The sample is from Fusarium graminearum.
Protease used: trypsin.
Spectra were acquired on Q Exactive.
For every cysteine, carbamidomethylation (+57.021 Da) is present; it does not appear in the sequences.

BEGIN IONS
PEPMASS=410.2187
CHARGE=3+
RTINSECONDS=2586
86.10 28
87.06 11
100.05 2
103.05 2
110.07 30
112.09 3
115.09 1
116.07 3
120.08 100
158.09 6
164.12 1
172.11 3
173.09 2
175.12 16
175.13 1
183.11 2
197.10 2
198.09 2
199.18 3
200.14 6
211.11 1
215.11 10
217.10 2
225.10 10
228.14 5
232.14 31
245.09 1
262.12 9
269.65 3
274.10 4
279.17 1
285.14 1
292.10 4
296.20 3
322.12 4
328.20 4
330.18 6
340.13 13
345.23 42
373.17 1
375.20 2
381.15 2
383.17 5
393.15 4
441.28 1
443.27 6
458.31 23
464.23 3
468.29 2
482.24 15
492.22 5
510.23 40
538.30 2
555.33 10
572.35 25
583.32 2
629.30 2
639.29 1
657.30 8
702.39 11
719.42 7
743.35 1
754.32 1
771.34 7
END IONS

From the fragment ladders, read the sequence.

With a charge of 3+, the precursor at m/z 410.2187 amounts to 1227.634 Da as a neutral molecule.

y ladder, starting at 19.018 for water plus a proton, read from the C-terminus:
y1 175.12: +156.10 = R
y2 232.14: +57.02 = G
y3 345.23: +113.09 = L/I
y4 458.31: +113.08 = L/I
y5 572.35: +114.04 = N
y6 719.42: +147.07 = F
MH+ minus the last y ion: 509.22 = a stretch that the mass alone does not identify

Reading the b ions from the N-terminus, with a proton (1.007) as the start:
b2 225.10: +224.09 = a gap that could be H + S
b3 340.13: +115.03 = D
b5 510.23: +170.10 = a gap that could be A + V, or G + L/I
b6 657.30: +147.07 = F
b7 771.34: +114.04 = N

Reading, N- to C-terminus: [224.09]D[170.10]FNLLGR (unresolved stretches are given as masses). Leu and Ile weigh the same, so both are written L.

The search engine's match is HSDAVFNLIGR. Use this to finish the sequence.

- HS: calculated 224.091, observed 224.09
- AV: calculated 170.106, observed 170.10
Peptide mass: 1227.636 Da (calculated).

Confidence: 99%
Fragment matches:
- y1+, 175.12
- y2+, 232.14
- y3+, 345.23
- y4+, 458.31
- y5+, 572.35
- y6+, 719.42
- b2+, 225.10
- b3+, 340.13
- b5+, 510.23
- b6+, 657.30
- b7+, 771.34
- y1-NH3+, 158.09
- y2-NH3+, 215.11
- y3-NH3+, 328.20
- y4-NH3+, 441.28
- y5-NH3+, 555.33
- y6-NH3+, 702.39
- b3-H2O+, 322.12
- b4-H2O+, 393.15
- b5-H2O+, 492.22
- b6-H2O+, 639.29
- b7-NH3+, 754.32
- a2+, 197.10
- a5+, 482.24
- a6+, 629.30
- a7+, 743.35
- internal-NL-CO, 200.14
- internal-NL, 228.14
- internal-FN, 262.12
- internal-SDA, 274.10
- internal-SDAV, 373.17
- internal-FNL, 375.20
- immonium L/I, 86.10
- immonium N, 87.06
- immonium H, 110.07
- immonium R-NH3, 112.09
- immonium F, 120.08